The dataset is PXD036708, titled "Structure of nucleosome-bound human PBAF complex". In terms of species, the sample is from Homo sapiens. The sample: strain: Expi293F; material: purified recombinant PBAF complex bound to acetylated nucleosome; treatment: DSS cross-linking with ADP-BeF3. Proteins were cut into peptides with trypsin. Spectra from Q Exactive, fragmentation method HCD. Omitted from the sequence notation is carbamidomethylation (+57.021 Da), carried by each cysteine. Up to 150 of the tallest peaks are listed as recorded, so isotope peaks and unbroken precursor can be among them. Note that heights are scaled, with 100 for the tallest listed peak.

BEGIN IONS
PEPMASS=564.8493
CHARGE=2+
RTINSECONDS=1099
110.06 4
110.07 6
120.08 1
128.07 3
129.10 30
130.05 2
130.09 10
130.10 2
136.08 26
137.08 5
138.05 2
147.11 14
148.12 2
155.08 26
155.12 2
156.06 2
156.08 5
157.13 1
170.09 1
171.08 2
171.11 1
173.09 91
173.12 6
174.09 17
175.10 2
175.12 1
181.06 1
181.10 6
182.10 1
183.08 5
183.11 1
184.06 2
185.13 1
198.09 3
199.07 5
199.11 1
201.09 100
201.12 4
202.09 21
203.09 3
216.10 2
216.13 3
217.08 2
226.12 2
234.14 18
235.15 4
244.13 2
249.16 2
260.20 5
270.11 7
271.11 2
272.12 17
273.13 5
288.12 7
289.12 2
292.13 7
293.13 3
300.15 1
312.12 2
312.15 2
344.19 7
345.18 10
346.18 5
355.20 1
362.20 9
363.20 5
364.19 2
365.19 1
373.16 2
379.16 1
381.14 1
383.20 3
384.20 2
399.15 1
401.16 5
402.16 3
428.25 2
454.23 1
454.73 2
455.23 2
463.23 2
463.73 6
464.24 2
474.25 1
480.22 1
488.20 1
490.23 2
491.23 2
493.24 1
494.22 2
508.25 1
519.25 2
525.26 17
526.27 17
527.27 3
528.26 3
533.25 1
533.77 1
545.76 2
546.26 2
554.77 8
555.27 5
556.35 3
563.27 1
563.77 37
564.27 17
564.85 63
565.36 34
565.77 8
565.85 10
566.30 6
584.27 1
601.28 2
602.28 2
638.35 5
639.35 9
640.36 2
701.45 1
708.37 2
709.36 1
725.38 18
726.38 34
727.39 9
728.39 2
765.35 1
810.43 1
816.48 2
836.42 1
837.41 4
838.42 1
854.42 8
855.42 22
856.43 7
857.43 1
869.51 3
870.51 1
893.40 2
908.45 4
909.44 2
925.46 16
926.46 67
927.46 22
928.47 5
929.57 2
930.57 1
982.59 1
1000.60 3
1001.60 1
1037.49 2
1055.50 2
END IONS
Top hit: KALDKIAEIK - 90%
Calculated mass: 1127.6914 Da | Precursor mass error: -6.5 ppm | Matched intensity: 16% | Bond coverage: 7 of 9 | Source protein: SAGA-associated factor 29 (SGF29, Q96ES7) | Location: 79-88 | Taxon: Homo sapiens | Neutral mass: 1127.684 Da | Residues the ladder does not order: I6-E8
Peak identities: y1-H2O at 129.10, y1-NH3 at 130.09, y1-H2O isotope at 130.10, y1 at 147.11, y1 isotope at 148.12, b2-NH3 at 183.11, y2 at 260.20, b4 at 428.25, b5 at 556.35, parent++ at 564.85, parent++ isotope at 565.36, y6 at 701.45, y7 at 816.48, b8 at 869.51, b8 isotope at 870.51, y8 at 929.57, y8 isotope at 930.57, b9 at 982.59, y9 at 1000.60, y9 isotope at 1001.60
Further peaks fit a co-eluting peptide: AEAESLYQSK, charge 2, m/z 563.27; its peaks: b2 at 201.09, y2 at 234.14, b3 at 272.12, y3 at 362.20, b5 at 488.20, y4 at 525.26, b6 at 601.28, y5 at 638.35, y6 at 725.38, y7 at 854.42, y8 at 925.46